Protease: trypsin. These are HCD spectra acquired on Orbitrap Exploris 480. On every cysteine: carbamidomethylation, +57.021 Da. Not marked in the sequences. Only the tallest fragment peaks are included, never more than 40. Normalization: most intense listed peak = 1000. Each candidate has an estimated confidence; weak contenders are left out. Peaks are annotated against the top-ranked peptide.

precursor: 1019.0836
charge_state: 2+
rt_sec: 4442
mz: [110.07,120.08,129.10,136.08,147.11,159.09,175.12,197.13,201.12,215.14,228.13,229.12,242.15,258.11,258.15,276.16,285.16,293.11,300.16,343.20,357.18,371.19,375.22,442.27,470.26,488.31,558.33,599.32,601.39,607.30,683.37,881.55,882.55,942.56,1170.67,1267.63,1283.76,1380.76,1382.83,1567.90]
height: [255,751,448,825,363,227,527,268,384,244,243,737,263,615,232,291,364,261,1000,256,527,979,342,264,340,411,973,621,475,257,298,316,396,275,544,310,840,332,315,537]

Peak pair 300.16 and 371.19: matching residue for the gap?
Taking the difference yields 71.03, in agreement with alanine (A), residue mass 71.04.

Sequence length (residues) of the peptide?
Residues: 19.

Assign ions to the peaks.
[(129.10, "y(1)-18"), (147.11, "y(1)"), (201.12, "a(2)"), (228.13, "int. QV"), (229.12, "b(2)"), (242.15, "int. AAV"), (258.11, "int. DAA"), (258.15, "y(2)-18"), (276.16, "y(2)"), (285.16, "int. VGQ"), (300.16, "b(3)"), (343.20, "a(4)"), (357.18, "int. DAAV"), (371.19, "b(4)"), (375.22, "y(3)"), (442.27, "a(5)"), (470.26, "b(5)"), (488.31, "y(4)"), (601.39, "y(5)"), (942.56, "y(8)"), (1170.67, "y(10)"), (1283.76, "y(11)"), (1382.83, "y(12)"), (1567.90, "y(14)")]

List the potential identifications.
{"LDAAVGQVLDLNQVLLVEK": "99%"}